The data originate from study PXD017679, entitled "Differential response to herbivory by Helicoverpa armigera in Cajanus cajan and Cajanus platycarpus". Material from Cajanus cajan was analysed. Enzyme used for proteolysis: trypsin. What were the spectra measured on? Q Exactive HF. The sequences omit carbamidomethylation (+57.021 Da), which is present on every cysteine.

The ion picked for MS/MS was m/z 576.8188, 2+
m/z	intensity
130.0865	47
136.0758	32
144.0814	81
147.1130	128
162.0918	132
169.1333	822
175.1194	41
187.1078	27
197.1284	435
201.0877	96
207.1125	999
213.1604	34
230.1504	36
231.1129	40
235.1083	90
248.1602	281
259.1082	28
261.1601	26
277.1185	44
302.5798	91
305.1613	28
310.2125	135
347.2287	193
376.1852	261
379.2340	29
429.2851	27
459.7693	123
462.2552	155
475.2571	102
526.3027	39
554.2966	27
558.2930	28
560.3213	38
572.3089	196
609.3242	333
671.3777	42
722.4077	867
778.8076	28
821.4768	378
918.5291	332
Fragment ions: {"147.11": "y1 +K", "248.16": "y2 +T", "347.23": "y3 +V", "462.26": "y4 +D", "609.32": "y5 +F", "722.41": "y6 +L", "821.48": "y7 +V", "918.53": "y8 +P", "459.77": "y8++", "235.11": "b2 +SF", "130.09": "y1-NH3", "230.15": "y2-H2O", "526.30": "b5-H2O", "207.11": "a2", "169.13": "internal-PV-CO", "197.13": "internal-PV", "213.16": "internal-VL", "261.16": "internal-LF", "310.21": "internal-PVL", "376.19": "internal-LFD", "475.26": "internal-VLFD", "572.31": "internal-PVLFD", "671.38": "internal-PVLFDV"}
Possible identities:
1. SFPVLFDVTK (99%)
Elemental formula: C56H85N11O15; Share of listed intensity explained: 88%; Bond coverage: 8 of 9; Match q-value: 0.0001; Protein: Allene oxide synthase (KK1_042743, A0A151R0R1); Residues: 122-131; Observed mass: 1151.623 Da